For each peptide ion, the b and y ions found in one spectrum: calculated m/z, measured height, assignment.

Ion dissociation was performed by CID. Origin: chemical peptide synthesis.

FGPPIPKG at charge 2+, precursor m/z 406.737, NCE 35
204.134	5 <y2>
205.097	42 <b2>
301.187	95 <y3>
302.150	21 <b3>
333.203	5 <y7 2+>
369.221	5 <b7 2+>
511.324	47 <y5>
512.287	100 <b5>
608.377	84 <y6>
609.340	32 <b6>
665.398	16 <y7>

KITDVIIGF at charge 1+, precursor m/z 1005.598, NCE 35
343.234	1 <b3>
458.261	6 <b4>
548.344	1 <y5>
557.329	11 <b5>
670.413	35 <b6>
764.419	1 <y7>
783.497	100 <b7>
840.519	38 <b8>

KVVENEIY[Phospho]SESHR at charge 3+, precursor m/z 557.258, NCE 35
175.119	5 <y1>
200.109	2 <y3 2+>
228.171	3 <b2>
228.644	1 <b4 2+>
308.146	6 <y5 2+>
312.178	3 <y2>
327.239	4 <b3>
350.187	3 <b6 2+>
399.210	15 <y3>
429.661	16 <y6 2+>
456.282	6 <b4>
486.203	16 <y7 2+>
528.253	15 <y4>
550.724	7 <y8 2+>
570.325	1 <b5>
571.760	2 <b9 2+>
607.746	16 <y9 2+>
615.284	25 <y5>
636.281	1 <b10 2+>
672.267	18 <y10 2+>
699.367	22 <b6>
721.801	100 <y11 2+>
748.327	5 <b12 2+>
771.335	100 <y12 2+>
812.451	18 <b7>
858.314	40 <y6>
971.398	6 <y7>
1055.481	4 <b8>
1271.556	1 <b10>

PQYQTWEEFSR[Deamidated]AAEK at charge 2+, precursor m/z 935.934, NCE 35
276.155	4 <y2>
347.193	32 <y3>
389.182	42 <b3>
418.230	100 <y4>
517.241	46 <b4>
534.254	13 <y9 2+>
575.315	20 <y5>
618.288	28 <b5>
662.347	45 <y6>
741.847	10 <y12 2+>
798.360	26 <b13 2+>
804.367	52 <b6>
809.415	58 <y7>
823.378	47 <y13 2+>
862.881	14 <b14 2+>
887.408	5 <y14 2+>
1062.453	42 <b8>
1067.500	82 <y9>
1209.521	37 <b9>
1253.580	71 <y10>
1296.553	7 <b10>
1354.627	73 <y11>
1453.638	11 <b11>
1482.686	26 <y12>
1524.675	17 <b12>
1645.749	38 <y13>
1724.755	17 <b14>

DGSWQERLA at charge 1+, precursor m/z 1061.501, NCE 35
359.240	2 <y3>
802.421	1 <y6>
859.369	8 <b7>
889.453	1 <y7>
946.474	100 <y8>
972.453	5 <b8>

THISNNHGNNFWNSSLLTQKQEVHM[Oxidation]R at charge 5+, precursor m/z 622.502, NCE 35
186.765	3 <y4 3+>
230.110	4 <y3 2+>
239.114	23 <b2>
272.466	1 <y6 3+>
277.140	3 <b5 2+>
279.644	8 <y4 2+>
287.804	1 <b8 3+>
315.164	2 <y7 3+>
322.154	4 <y2>
334.162	3 <b6 2+>
344.166	1 <y5 2+>
352.198	17 <b3>
363.832	2 <b10 3+>
391.533	7 <y9 3+>
402.691	7 <b7 2+>
408.195	3 <y6 2+>
412.855	4 <b11 3+>
429.228	14 <y10 3+>
431.202	9 <b8 2+>
439.230	4 <b4>
459.213	13 <y3>
466.922	17 <y11 3+>
472.243	9 <y7 2+>
474.881	22 <b12 3+>
488.223	9 <b9 2+>
495.933	10 <y12 3+>
512.896	13 <b13 3+>
524.944	12 <y13 3+>
536.272	19 <y8 2+>
541.906	33 <b14 3+>
545.245	48 <b10 2+>
553.273	12 <b5>
558.282	23 <y4>
562.958	18 <y14 3+>
570.917	7 <b15 3+>
586.796	88 <y9 2+>
608.612	18 <b16 3+>
643.338	100 <y10 2+>
646.306	4 <b17 3+>
667.316	8 <b6>
674.007	9 <y16 3+>
679.989	8 <b18 3+>
687.324	6 <y5>
699.880	64 <y11 2+>
711.819	61 <b12 2+>
722.675	12 <b19 3+>
743.396	71 <y12 2+>
750.036	2 <y18 3+>
765.374	1 <b20 3+>
768.840	50 <b13 2+>
786.912	80 <y13 2+>
804.375	13 <b7>
808.060	2 <b21 3+>
812.356	26 <b14 2+>
814.729	1 <y20 3+>
815.383	6 <y6>
843.933	86 <y14 2+>
851.074	22 <b22 3+>
852.744	4 <y21 3+>
855.872	16 <b15 2+>
861.396	2 <b8>
884.097	2 <b23 3+>
890.758	3 <y22 3+>
912.414	18 <b16 2+>
919.769	4 <y23 3+>
936.973	24 <y15 2+>
943.478	1 <y7>
968.956	8 <b17 2+>
978.795	2 <b25 3+>
1010.507	2 <y16 2+>
1083.509	2 <b19 2+>
1147.557	2 <b20 2+>

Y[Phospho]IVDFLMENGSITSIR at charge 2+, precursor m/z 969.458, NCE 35
288.203	5 <y2>
357.121	18 <b2>
375.235	28 <y3>
424.235	2 <y8 2+>
456.189	14 <b3>
476.283	79 <y4>
488.757	7 <y9 2+>
554.277	1 <y10 2+>
571.216	18 <b4>
589.367	24 <y5>
610.819	2 <y11 2+>
676.399	37 <y6>
684.353	7 <y12 2+>
718.285	48 <b5>
733.420	70 <y7>
741.867	7 <y13 2+>
791.401	27 <y14 2+>
831.369	100 <b6>
847.463	63 <y8>
962.409	4 <b7>
976.506	41 <y9>
1091.452	76 <b8>
1107.546	98 <y10>
1205.495	21 <b9>
1220.630	50 <y11>
1262.516	14 <b10>
1349.548	8 <b11>
1367.699	19 <y12>
1462.632	16 <b12>
1482.726	31 <y13>
1563.680	14 <b13>
1581.794	3 <y14>
1650.712	4 <b14>
1694.878	2 <y15>
1763.796	6 <b15>